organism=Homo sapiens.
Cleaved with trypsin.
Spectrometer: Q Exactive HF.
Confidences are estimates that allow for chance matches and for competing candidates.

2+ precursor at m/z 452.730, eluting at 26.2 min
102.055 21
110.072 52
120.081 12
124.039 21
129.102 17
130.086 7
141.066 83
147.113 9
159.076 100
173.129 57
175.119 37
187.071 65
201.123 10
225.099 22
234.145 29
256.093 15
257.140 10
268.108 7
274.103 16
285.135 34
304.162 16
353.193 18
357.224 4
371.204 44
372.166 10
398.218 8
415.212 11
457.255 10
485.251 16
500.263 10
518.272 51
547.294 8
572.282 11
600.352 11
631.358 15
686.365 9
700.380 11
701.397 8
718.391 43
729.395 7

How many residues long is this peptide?
Length: 8 residues.

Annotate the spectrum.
{"E immonium": 102.055, "H immonium": 110.072, "F immonium": 120.081, "y1-H2O": 129.102, "y1-NH3": 130.086, "y1": 147.113, "a2": 159.076, "int SL-CO": 173.129, "b2": 187.071, "int SL": 201.123, "int HS": 225.099, "y2": 234.145, "b3-H2O": 256.093, "int FH-CO": 257.140, "b3": 274.103, "int FH": 285.135, "y3-H2O": 353.193, "y3": 371.204, "int FHS": 372.166, "int LFH": 398.218, "y7-H2O++": 415.212, "int SLFH": 485.251, "y4-H2O": 500.263, "y4": 518.272, "y5": 631.358, "y6-H2O": 700.380, "y6": 718.391}

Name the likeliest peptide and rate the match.
- GESLFHSK (confident)

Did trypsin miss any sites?
No missed sites.

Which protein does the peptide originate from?
Epithelial cell adhesion molecule (EPCAM, P16422), residues 222 to 229.

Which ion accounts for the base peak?
m/z 159.076 = a2; the first 2 residues (GE), charge 1+, minus CO.